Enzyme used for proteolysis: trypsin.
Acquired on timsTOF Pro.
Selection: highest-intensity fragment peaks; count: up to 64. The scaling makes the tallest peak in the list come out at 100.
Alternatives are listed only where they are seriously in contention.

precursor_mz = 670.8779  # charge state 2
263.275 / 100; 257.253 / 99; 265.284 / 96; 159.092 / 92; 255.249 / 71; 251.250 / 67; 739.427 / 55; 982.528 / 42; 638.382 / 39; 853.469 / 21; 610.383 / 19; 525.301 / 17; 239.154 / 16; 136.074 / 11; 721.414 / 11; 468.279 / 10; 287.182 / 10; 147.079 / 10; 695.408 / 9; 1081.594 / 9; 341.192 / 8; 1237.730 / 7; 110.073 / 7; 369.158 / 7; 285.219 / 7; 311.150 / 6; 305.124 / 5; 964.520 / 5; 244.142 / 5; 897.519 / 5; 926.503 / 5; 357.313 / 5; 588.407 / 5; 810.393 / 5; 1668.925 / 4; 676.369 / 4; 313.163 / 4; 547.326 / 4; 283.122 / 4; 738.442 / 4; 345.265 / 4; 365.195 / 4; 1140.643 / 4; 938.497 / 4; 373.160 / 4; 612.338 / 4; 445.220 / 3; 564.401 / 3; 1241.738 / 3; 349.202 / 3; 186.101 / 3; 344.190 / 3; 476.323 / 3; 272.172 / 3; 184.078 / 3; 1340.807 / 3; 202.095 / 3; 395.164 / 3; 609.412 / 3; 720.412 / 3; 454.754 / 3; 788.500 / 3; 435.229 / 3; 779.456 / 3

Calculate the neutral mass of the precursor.
The expression (m/z − 1.00728) × 2 evaluates to 1339.741 Da.

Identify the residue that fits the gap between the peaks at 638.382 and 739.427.
For a gap of 101.045, the match is threonine (T), with residue mass 101.048.

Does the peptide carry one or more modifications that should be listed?
Yes. Reportable: a TMTpro tag on the N-terminus.

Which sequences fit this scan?
[TMTpro]-YGITWGVLGA - firm, 99%

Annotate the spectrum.
imm. Y at 136.07, y2 at 147.08, imm. W at 159.09, b1 at 468.28, b2 at 525.30, a3 at 610.38, b3 at 638.38, b4-H2O at 721.41, b4 at 739.43, b6-H2O at 964.52, b6 at 982.53, b7 at 1081.59

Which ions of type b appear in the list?
b1, b2, b3, b4, b6 and b7.